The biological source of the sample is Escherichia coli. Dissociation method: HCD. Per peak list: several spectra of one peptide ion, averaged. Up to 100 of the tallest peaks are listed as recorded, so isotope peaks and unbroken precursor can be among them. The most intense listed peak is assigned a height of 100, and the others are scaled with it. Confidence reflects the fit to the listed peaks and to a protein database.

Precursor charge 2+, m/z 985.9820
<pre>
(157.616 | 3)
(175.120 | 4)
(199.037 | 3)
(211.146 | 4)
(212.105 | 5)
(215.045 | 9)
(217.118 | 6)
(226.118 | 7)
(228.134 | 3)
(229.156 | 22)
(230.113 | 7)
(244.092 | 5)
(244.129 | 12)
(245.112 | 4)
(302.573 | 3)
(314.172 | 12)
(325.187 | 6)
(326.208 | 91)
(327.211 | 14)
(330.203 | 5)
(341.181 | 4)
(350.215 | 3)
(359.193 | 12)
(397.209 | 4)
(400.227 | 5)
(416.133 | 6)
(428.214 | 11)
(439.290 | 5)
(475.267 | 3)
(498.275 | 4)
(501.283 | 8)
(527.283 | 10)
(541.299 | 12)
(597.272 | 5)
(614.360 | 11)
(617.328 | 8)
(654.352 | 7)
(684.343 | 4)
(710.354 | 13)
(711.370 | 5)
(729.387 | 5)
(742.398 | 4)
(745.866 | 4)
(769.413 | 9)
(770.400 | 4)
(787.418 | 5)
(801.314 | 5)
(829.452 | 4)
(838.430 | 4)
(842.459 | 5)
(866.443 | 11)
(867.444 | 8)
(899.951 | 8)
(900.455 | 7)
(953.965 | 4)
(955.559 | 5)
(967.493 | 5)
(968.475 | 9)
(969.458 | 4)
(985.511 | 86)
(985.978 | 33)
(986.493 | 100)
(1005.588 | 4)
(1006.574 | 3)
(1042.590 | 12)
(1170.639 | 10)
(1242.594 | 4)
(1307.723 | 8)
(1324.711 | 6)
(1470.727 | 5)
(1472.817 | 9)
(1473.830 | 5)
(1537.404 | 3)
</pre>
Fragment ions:
175.120 → y1
244.092 → b3
400.227 → y3
501.283 → y4
614.360 → y5
654.352 → y11++
711.370 → y6-H2O
729.387 → y6
801.314 → b8
842.459 → y7
899.951 → y16++
900.455 → y16++ isotope
955.559 → y8
985.978 → p++
1042.590 → y9
1170.639 → y10
1242.594 → b12
1307.723 → y11
1470.727 → b14
What it could be: {"GDAAEGYHQSLIN[+0.9840]ITPQR": 0.70, "GDAAEGYHQSLIDITPQR": 0.25}